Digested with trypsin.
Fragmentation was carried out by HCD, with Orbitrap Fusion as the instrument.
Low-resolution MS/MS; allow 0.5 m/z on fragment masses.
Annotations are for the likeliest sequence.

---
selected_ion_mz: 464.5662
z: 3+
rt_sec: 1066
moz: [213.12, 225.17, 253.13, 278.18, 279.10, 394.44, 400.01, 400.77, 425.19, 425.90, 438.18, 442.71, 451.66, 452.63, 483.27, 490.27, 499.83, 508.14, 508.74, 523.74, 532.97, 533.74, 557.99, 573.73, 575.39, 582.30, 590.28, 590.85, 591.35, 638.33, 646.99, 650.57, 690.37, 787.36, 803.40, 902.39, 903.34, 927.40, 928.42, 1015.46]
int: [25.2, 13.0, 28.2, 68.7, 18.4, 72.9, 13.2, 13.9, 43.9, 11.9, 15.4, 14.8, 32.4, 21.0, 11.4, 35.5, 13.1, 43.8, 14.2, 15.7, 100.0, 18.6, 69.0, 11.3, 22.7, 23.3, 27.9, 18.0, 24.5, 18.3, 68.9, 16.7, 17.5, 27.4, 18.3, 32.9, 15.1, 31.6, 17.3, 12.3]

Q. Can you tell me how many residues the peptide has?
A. 12 residues in total.

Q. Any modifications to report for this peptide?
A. No reportable modification.

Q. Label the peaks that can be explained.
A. [(278.18, "y2 +MK"), (490.27, "y4 +PD"), (927.40, "y8"), (532.97, "y9²⁺ +H"), (590.28, "y10²⁺ +D"), (646.99, "y11²⁺ +L"), (213.12, "b2 +VL"), (902.39, "b8"), (451.66, "b8²⁺"), (557.99, "b10²⁺ +PD"), (523.74, "y9-H2O²⁺"), (442.71, "b8-H2O²⁺"), (903.34, "b8+i"), (928.42, "y8+i")]

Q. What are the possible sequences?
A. VLDHGSRHPDMK
Reliability: 0.99
Not ruled out: none in contention

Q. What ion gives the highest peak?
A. The annotation at m/z 532.97 is y9²⁺, which stands for the last 9 residues (HGSRHPDMK), charge 2+.

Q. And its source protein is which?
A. T-complex protein 1 subunit zeta 1 (CCT6A, Q9M888), residues 214 to 225 (other genes whose proteins hold it: 4).